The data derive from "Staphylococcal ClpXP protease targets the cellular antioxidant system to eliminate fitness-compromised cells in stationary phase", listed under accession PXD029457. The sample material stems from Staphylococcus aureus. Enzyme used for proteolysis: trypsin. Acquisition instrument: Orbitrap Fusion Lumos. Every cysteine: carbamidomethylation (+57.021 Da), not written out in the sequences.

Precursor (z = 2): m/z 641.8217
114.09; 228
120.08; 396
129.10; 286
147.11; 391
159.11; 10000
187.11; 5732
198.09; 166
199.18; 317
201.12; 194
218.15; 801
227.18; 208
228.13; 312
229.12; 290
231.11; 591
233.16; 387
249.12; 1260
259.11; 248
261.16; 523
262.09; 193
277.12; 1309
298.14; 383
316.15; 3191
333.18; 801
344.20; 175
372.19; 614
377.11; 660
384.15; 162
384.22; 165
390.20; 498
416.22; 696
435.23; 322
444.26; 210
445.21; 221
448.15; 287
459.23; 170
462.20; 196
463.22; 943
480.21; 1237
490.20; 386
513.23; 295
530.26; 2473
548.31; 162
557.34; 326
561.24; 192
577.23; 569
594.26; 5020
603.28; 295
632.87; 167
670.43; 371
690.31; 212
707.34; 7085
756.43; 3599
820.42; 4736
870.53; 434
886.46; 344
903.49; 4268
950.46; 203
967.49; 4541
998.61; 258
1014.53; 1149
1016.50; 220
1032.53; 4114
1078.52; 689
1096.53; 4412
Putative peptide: SVEFLLNM[Oxidation]DAK - 0.99
Modifications: oxidation on M8 | Matched intensity: 93% | Backbone bonds with an ion: 9 of 10 | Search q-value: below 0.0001 | Measured neutral mass: 1281.629 Da
Ions assigned:
114.09; 228 ?
120.08; 396 immonium F
129.10; 286 y1-H2O
147.11; 391 y1
159.11; 10000 a2
187.11; 5732 b2
198.09; 166 ?
199.18; 317 LL-CO internal
201.12; 194 y2-NH3
218.15; 801 y2
227.18; 208 LL internal
228.13; 312 LN internal
229.12; 290 VE internal
231.11; 591 ?
233.16; 387 FL-CO internal
249.12; 1260 EF-CO internal
259.11; 248 EF-H2O internal
261.16; 523 FL internal
262.09; 193 NM[Oxidation] internal
277.12; 1309 EF internal
298.14; 383 b3-H2O
316.15; 3191 b3
333.18; 801 y3
344.20; 175 ?
372.19; 614 EFL-H2O internal
377.11; 660 NM[Oxidation]D internal
384.15; 162 ?
384.22; 165 ?
390.20; 498 EFL internal
416.22; 696 y4-CH4SO
435.23; 322 a4
444.26; 210 ?
445.21; 221 b4-H2O
448.15; 287 NM[Oxidation]DA internal
459.23; 170 ?
462.20; 196 y4-H2O
463.22; 943 b4
480.21; 1237 y4
490.20; 386 LNM[Oxidation]D internal
513.23; 295 ?
530.26; 2473 y5-CH4SO
548.31; 162 ?
557.34; 326 ?
561.24; 192 ?
577.23; 569 y5-NH3
594.26; 5020 y5
603.28; 295 ?
632.87; 167 ?
670.43; 371 ?
690.31; 212 y6-NH3
707.34; 7085 y6
756.43; 3599 y7-CH4SO
820.42; 4736 y7
870.53; 434 ?
886.46; 344 b8-CH4SO
903.49; 4268 y8-CH4SO
950.46; 203 b8
967.49; 4541 y8
998.61; 258 ?
1014.53; 1149 ?
1016.50; 220 ?
1032.53; 4114 y9-CH4SO
1078.52; 689 y9-H2O
1096.53; 4412 y9